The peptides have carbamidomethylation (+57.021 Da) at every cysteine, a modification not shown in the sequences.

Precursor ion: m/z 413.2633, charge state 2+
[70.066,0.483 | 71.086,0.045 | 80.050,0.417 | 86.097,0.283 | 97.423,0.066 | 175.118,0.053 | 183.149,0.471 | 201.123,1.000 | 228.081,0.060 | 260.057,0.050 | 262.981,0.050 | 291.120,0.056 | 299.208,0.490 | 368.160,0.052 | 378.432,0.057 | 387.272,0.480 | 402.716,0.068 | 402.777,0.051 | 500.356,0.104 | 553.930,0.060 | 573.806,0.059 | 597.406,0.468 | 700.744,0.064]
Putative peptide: DIPIVLR, secure
PTMs: none
Chemical formula: C38H68N10O10
Mass error: +0.1 ppm
Bonds covered: 4 of 6
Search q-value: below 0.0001
From protein: Putative aldolase LsrF (lsrF, A0A060HEH8)
Location: 70-76
Order taken from the database: D1-I2, V5-L6
Peak identities: y1 = 175.118 | y3 = 387.272 | y4 = 500.356 | y5 = 597.406 | y5^2 = 299.208 | a2 = 201.123 | immonium P = 70.066 | immonium L/I = 86.097

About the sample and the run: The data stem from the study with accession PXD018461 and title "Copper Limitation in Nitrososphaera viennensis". In terms of species, the sample is from Nitrososphaera viennensis EN76. Sample conditions: strain: EN76; material: cells; treatment: copper limitation (TETA chelator); time: 13 days; extract: TRIzol protein extract. Digestion enzyme: trypsin. The data come from Q Exactive Plus. Note that fragments of known charge are reported as if singly charged.